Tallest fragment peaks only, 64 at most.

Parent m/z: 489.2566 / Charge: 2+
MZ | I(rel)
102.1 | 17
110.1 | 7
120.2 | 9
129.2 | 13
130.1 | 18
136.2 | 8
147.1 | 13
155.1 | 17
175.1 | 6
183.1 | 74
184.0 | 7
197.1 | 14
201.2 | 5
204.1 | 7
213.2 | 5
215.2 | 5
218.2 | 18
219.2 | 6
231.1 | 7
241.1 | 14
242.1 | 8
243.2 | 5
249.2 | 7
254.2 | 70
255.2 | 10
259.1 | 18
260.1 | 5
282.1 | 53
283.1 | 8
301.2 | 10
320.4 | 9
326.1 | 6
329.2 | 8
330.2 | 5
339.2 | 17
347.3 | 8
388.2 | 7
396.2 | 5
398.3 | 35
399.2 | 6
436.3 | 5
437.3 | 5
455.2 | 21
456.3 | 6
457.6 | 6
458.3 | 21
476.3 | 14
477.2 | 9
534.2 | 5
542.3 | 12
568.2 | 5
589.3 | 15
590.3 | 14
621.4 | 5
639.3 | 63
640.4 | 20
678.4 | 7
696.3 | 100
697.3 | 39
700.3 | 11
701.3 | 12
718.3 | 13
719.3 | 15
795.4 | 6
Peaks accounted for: y1 +K (147.1) | y2 +G (204.1) | y3 +P (301.2) | y4 +P (398.3) | y5 +G (455.2) | y6 +S (542.3) | y7 +P (639.3) | y7 2+ (320.4) | y8 +G (696.3) | y9 +V (795.4) | b2 +(fo)-GP (183.1) | b3 +V (282.1) | b4 +G (339.2) | b5 +P (436.3) | y1-H2O (129.2) | y1-NH3 (130.1) | y5-H2O (437.3) | y7-H2O (621.4) | y8-H2O (678.4) | a2 (155.1) | a3 (254.2) | y4 13C (399.2) | y5 13C (456.3) | y7 13C (640.4) | y8 13C (697.3)
Top candidate: (fo)-GPVGPSGPPGK
Estimated confidence: 90%
Calculated mass: 976.4978 Da | Mass error: +0.9 ppm | Matched intensity: 63% | Bonds covered: 9 of 10 | From protein: Collagen alpha-1(III) chain (COL3A1, P02461) | Location: 1140-1150 | Stretches of unproven order: G1-P2

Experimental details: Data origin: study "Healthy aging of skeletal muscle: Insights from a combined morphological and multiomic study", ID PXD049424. Sampled organism(s): Homo sapiens. Conditions of this sample: material: skeletal muscle biopsy; clinical group: healthy (no neuromuscular disorder); extract: whole tissue protein lysate, tryptic digest. Proteolysis was carried out with trypsin. Note that the data were acquired on Orbitrap Fusion Lumos with HCD fragmentation. MS2 resolution: low (0.5 m/z tolerance).